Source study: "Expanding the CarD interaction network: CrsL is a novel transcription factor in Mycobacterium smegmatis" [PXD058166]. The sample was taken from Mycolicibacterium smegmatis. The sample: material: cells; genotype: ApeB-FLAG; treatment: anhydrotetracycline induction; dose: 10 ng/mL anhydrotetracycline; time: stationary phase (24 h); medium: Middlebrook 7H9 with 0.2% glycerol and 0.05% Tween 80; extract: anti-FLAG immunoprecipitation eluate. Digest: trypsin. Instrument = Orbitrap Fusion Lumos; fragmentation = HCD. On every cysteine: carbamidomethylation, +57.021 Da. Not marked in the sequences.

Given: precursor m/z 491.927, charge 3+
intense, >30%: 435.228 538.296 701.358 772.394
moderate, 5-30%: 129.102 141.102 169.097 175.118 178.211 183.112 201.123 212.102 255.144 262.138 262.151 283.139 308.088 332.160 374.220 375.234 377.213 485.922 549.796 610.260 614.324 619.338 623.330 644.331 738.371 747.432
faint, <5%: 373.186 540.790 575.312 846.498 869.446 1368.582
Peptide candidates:
1. EVFDHVKELTTR (99%)
Mods: none
Formula: C65H104N18O21
Monoisotopic mass: 1472.7623 Da
Matched intensity: 26%
Source protein: Chromosomal replication initiator protein DnaA (dnaA, A0R7K1)
Position in protein: 486-497
Observed mass: 1472.759 Da
Annotation:
175.118: y1 +R
377.213: y3 +TT
619.338: y5 +EL
747.432: y6 +K
374.220: y6(2+)
846.498: y7 +V
549.796: y9(2+) +DH
623.330: y10(2+) +F
540.790: y9-H2O(2+)
614.324: y10-H2O(2+)
610.260: b5-H2O
201.123: a2
485.922: prec-H2O(3+)
Probable co-eluting peptide: GGPAYYLSR (2+, m/z 492.25): b3 212.102, y2 262.151, b4 283.139, y3 375.234, y4 538.296, y5 701.358, y6 772.394, y7 869.446